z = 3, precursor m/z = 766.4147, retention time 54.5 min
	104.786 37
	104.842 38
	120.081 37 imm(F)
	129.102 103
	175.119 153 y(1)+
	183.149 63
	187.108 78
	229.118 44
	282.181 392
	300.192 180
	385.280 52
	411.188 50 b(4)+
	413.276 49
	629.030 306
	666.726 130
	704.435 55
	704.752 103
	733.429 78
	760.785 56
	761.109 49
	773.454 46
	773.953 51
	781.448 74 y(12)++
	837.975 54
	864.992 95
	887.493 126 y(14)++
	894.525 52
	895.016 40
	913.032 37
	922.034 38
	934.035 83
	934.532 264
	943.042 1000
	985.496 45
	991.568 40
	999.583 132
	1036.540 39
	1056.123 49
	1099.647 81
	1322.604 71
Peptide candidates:
#1 [Gln->pyro-Glu]-QAVEIPDPVIFLEHKFLYR: uncertain
Observed mass: 2296.222 Da

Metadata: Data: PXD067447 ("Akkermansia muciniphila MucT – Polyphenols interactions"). Species of origin: Akkermansia muciniphila ATCC BAA-835. The digesting enzyme was trypsin. Data were collected with HCD fragmentation on Orbitrap Exploris 480.